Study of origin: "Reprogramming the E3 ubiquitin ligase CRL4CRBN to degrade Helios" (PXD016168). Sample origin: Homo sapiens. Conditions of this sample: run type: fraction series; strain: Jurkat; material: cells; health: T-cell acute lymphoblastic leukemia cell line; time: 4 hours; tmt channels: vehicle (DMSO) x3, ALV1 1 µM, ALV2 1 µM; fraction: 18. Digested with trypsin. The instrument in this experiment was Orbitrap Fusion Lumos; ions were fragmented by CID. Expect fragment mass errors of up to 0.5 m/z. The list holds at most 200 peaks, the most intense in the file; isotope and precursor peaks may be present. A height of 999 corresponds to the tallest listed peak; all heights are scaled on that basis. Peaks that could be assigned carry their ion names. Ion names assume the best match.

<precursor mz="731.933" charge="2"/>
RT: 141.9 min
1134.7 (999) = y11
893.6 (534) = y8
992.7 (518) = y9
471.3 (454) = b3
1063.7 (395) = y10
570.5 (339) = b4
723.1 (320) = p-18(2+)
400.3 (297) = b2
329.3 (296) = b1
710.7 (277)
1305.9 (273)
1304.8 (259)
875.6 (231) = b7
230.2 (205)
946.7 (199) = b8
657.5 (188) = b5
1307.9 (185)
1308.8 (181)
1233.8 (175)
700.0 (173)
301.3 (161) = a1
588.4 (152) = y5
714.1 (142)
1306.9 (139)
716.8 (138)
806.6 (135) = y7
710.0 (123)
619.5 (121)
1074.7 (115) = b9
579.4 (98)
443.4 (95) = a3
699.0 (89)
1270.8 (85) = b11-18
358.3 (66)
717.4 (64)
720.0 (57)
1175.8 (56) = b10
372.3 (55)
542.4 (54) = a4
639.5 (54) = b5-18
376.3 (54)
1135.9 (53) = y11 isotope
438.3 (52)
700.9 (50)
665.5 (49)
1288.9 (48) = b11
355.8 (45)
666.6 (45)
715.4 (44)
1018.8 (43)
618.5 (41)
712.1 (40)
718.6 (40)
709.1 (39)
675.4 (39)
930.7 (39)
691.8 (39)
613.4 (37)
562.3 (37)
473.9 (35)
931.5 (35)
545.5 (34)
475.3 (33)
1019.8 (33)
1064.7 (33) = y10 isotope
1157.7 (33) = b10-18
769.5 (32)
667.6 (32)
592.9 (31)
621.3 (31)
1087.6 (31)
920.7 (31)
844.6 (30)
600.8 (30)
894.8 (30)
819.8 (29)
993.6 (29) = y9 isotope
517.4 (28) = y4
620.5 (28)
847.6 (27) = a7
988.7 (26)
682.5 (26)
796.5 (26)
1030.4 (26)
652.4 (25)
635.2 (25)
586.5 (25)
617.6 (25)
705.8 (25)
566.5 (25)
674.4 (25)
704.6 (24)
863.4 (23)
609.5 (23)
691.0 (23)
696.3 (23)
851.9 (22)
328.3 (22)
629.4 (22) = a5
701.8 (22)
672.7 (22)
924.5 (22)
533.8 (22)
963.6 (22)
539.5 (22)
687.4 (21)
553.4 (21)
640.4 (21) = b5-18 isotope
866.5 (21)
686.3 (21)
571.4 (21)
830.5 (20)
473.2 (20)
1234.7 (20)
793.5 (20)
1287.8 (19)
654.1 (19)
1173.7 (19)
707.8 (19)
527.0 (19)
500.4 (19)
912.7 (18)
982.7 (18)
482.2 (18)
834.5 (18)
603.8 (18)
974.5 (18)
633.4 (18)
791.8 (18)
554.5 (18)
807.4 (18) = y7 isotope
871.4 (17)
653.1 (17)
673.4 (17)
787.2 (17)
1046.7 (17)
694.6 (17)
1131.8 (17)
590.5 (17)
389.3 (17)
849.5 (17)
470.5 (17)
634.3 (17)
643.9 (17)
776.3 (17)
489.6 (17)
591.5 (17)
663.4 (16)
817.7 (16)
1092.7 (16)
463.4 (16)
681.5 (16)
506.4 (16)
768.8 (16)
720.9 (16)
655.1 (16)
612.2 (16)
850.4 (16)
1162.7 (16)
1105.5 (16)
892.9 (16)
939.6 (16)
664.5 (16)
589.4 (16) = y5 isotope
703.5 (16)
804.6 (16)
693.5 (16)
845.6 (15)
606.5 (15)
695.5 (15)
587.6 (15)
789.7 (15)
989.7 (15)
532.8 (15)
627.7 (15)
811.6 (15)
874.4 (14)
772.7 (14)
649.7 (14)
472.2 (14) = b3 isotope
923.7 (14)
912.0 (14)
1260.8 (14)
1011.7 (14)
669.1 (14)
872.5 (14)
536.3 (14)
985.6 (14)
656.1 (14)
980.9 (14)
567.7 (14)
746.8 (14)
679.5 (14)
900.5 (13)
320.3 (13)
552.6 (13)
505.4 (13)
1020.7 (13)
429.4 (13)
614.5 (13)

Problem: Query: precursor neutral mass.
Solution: In daltons, 1461.851, from (m/z − 1.00728) × 2.

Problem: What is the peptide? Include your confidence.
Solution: [+229.1629]-VAAVSAFAQTLR
ID confidence: firm